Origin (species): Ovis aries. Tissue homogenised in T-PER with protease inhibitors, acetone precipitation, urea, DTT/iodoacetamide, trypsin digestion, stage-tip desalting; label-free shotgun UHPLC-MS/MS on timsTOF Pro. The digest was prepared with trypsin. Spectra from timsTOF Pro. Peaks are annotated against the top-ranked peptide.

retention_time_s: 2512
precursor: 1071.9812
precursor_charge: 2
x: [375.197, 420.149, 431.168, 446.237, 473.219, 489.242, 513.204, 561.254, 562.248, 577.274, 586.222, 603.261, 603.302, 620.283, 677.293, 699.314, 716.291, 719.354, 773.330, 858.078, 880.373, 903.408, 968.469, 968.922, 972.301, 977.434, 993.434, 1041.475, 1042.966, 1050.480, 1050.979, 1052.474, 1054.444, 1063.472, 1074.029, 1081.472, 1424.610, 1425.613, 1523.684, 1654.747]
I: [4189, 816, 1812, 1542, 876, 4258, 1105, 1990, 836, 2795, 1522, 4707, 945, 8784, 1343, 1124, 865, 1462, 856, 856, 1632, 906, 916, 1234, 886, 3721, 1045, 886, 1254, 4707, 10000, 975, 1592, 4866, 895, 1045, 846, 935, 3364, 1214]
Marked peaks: none made
Sequence: no peptide assigned
Measured neutral mass: 2141.948 Da